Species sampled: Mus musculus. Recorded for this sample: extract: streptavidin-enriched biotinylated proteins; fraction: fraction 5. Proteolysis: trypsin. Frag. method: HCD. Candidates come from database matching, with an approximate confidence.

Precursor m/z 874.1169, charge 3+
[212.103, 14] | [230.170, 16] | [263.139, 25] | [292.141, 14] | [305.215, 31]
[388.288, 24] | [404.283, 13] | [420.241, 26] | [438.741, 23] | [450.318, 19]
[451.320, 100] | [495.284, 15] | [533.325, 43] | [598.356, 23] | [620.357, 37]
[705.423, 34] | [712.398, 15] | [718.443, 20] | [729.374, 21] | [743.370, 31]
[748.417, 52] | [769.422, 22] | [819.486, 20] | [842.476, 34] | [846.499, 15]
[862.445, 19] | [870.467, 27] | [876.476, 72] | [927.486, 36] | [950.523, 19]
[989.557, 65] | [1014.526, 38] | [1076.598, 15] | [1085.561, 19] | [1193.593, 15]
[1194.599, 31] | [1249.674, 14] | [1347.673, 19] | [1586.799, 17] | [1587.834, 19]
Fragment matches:
- y1 +K[TMTpro], 451.320
- y2 +M[Oxidation], 598.356
- y3 +N, 712.398
- y4 +G, 769.422
- y5 +T, 870.467
- y6 +G, 927.486
- y7 +S, 1014.526
- y8 +A, 1085.561
- b1 +[TMTpro]-D, 420.241
- b2 +L, 533.325
- b3 +S, 620.357
- b4 +Q, 748.417
- b5 +Q, 876.476
- b6 +I, 989.557
- b7 +S, 1076.598
- y4-CH4SO, 705.423
- y7-CH4SO, 950.523
- cleaved tag, 305.215
Peptide candidates:
#1 [TMTpro]-DLSQQISTAGTEASGTGNM[Oxidation]K[TMTpro], probability 99%
Mods: a TMTpro tag on the N-terminus, oxidation on M19 and a TMTpro tag on K20; Chemical formula: C95[13C]14H184N26[15N]4O41S; Mass error: -0.7 ppm; Share of listed intensity explained: 61%; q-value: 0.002; Protein: Glycogen phosphorylase, brain form (Pygb, Q8CI94); Peptide ends: one end was not made by the enzyme; Residues the ladder does not order: T8-E12